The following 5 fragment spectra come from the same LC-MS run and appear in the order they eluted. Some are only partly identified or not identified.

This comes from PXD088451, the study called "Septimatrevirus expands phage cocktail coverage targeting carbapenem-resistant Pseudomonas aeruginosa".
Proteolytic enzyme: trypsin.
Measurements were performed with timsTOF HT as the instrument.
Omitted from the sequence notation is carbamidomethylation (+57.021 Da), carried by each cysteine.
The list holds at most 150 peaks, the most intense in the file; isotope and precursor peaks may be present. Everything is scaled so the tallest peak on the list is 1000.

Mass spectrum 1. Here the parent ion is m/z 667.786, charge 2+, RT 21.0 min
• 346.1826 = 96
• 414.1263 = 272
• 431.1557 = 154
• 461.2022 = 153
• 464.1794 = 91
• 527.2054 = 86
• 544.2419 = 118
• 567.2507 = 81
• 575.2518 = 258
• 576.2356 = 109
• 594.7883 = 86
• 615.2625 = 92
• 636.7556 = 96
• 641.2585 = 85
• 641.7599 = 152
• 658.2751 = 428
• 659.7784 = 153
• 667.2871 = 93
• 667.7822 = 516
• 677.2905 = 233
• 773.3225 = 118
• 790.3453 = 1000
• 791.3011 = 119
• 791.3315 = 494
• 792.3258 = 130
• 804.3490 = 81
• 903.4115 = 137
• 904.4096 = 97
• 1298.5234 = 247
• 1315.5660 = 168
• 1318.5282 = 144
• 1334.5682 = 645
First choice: SNNDINTN(deam)DGNR
Conf.: more likely than not, 75%
Lower-ranked matches: SNNDINTNDGN(deam)R (less likely, 10%)
Precursor neutral mass: 1333.557 Da
Assignments, assuming the first:
  346.1826 y3
  414.1263 b4-17
  431.1557 b4
  461.2022 y4
  527.2054 b5-17
  544.2419 b5
  567.2507 y10^2
  576.2356 y5
  615.2625 y11-18^2
  641.2585 b6-17
  658.2751 b6
  667.7822 precursor^2
  677.2905 y6
  773.3225 y7-18
  791.3315 y7
  1334.5682 precursor

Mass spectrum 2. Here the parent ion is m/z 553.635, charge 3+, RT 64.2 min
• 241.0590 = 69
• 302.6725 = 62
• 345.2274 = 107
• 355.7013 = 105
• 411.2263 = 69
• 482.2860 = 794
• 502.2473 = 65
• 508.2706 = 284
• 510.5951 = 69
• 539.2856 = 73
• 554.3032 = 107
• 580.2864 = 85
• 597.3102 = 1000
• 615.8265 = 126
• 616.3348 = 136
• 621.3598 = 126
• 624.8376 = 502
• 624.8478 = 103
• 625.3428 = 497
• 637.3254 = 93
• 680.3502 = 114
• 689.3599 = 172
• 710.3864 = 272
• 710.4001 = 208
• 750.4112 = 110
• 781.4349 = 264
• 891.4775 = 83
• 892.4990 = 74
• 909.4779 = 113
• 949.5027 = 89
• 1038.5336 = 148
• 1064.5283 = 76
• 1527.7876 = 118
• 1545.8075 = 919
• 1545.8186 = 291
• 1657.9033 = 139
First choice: LPAEPLEQALN(deam)HLGR
Conf.: almost certain, 99%
Formula: C73H119N21O23
Calculated mass: 1657.8788 Da
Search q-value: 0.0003
Precursor neutral mass: 1657.883 Da
Assignments:
  345.2274 y3
  355.7013 y6^2
  411.2263 b4
  482.2860 y4
  508.2706 b5
  539.2856 PLEQA internal
  580.2864 y5-17
  597.3102 y5
  615.8265 y11-18^2
  616.3348 y11-17^2
  621.3598 b6
  624.8376 y11^2
  625.3428 y11^2 iso1
  637.3254 PAEPLE internal
  680.3502 y12-18^2
  689.3599 y12^2
  710.4001 y6
  750.4112 b7
  781.4349 y7
  909.4779 y8
  949.5027 b9
  1038.5336 y9
  1527.7876 y14-18
  1545.8075 y14

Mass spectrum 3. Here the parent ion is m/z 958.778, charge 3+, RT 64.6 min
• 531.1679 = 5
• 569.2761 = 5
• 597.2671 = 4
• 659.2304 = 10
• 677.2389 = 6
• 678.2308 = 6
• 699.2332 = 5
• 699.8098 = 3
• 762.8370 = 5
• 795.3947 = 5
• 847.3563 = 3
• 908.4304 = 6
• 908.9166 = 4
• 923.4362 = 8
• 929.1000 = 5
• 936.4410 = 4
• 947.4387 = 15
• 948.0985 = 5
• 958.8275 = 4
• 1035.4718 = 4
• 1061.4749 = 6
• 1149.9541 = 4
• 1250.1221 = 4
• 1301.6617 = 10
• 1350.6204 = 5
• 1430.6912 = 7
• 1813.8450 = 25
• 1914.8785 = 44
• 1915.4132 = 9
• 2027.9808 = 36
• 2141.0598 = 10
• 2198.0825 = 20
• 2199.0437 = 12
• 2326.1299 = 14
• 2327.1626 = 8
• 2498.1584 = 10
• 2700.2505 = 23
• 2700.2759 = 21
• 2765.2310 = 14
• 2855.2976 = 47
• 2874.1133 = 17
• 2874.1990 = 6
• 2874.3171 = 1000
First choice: SSSN(deam)GDQGLITGYYEPVYHGSLSQGEK
Conf.: more likely than not, 80%
Precursor neutral mass: 2873.312 Da
Assignments:
  531.1679 b6-18
  659.2304 b7-18
  677.2389 b7
  847.3563 b9
  1035.4718 b19^2
  1061.4749 b11
  1301.6617 y12
  1350.6204 y25^2
  1430.6912 y13
  1813.8450 y16
  1914.8785 y17
  2027.9808 y18
  2141.0598 y19
  2198.0825 y20
  2326.1299 y21
  2498.1584 y23
  2700.2505 y25
  2874.3171 precursor

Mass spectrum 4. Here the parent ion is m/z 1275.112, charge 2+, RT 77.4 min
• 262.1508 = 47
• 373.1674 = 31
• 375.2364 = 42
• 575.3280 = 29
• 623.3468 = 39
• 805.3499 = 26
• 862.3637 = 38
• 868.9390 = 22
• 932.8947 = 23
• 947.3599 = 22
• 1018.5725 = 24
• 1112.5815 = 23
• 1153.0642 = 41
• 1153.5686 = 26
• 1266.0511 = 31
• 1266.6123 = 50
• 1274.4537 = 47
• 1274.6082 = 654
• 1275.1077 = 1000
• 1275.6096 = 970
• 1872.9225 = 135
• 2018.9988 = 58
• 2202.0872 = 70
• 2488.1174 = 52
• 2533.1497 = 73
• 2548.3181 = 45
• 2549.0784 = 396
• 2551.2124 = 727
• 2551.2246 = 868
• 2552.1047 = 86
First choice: GADAGASFGAGASATVFGSQGSATFLSR as its M+1 isotope
Conf.: highly likely, 90%
Formula: C109H166N32O39
Calculated mass: 2547.1990 Da
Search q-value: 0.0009
Precursor neutral mass: 2548.209 Da (M+1 peak)
Assignments:
  262.1508 y2
  375.2364 y3
  623.3468 y5
  805.3499 b10
  862.3637 b11
  1153.0642 y25^2
  1153.5686 y25^2 iso1
  1274.6082 precursor^2
  1275.1077 precursor^2 iso1
  1275.6096 precursor^2 iso2
  2018.9988 y21

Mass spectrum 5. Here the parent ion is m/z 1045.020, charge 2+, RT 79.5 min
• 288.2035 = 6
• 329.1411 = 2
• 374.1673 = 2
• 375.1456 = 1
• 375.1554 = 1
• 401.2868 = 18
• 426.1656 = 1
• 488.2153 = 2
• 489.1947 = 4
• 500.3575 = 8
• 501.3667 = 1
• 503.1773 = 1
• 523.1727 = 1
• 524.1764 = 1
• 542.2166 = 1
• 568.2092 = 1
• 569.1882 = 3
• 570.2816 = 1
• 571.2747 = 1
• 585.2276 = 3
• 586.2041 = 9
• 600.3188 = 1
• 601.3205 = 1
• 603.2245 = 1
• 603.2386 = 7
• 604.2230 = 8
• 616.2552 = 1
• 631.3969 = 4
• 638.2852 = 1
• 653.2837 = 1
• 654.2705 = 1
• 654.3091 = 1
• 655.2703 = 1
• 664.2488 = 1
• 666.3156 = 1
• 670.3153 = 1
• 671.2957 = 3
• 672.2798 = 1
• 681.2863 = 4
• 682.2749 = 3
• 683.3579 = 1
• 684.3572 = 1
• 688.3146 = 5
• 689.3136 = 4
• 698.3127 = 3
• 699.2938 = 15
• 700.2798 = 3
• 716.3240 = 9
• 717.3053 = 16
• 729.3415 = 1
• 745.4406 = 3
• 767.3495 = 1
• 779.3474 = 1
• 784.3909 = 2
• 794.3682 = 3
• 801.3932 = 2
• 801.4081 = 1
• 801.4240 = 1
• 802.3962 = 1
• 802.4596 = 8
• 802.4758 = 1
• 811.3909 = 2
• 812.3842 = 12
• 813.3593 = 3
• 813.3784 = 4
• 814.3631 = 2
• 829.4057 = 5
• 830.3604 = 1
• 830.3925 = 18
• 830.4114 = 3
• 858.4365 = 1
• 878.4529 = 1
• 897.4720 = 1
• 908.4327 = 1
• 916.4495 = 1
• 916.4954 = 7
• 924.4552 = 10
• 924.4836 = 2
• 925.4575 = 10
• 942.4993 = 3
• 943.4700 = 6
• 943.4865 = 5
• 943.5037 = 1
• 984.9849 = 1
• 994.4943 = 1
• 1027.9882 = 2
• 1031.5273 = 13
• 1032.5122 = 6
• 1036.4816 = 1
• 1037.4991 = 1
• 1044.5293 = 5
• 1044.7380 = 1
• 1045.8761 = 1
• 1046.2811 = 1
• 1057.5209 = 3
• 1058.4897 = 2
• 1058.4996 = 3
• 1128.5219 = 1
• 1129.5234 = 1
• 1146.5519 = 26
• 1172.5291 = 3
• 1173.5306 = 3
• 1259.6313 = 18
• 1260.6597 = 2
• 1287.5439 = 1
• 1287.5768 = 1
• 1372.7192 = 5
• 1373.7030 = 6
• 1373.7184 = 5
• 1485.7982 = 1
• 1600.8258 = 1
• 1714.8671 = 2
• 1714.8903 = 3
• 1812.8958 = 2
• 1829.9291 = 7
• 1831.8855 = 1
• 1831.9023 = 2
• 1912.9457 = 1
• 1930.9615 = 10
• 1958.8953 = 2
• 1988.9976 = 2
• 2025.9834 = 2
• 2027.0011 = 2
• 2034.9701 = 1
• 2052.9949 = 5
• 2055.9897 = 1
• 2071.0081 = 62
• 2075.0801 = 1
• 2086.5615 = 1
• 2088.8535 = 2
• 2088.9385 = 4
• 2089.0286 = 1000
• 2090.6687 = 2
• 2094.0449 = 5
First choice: TGTN(deam)NDILLDDNGNMVILR
Conf.: about even, 45%
Lower-ranked matches: TGTNN(deam)DILLDDNGNMVILR (about even, 40%)
Precursor neutral mass: 2088.025 Da
Assignments, assuming the first:
  288.2035 y2
  375.1456 b4
  401.2868 y3
  489.1947 b5
  500.3575 y4
  586.2041 b6-18
  604.2230 b6
  631.3969 y5
  689.3136 a7
  699.2938 b7-18
  700.2798 b7-17
  717.3053 b7
  745.4406 y6
  802.3962 a8
  802.4596 y7
  812.3842 b8-18
  813.3593 b8-17
  814.3631 b8-17 iso1
  830.3925 b8
  916.4954 y8
  943.4700 b9
  994.4943 y18^2
  1031.5273 y9
  1058.4996 b10
  1146.5519 y10
  1259.6313 y11
  1287.5768 b12
  1372.7192 y12
  1373.7184 y12 iso1
  1485.7982 y13
  1600.8258 y14
  1714.8671 y15
  1812.8958 y16-17
  1829.9291 y16
  1912.9457 y17-18
  1930.9615 y17
  2089.0286 precursor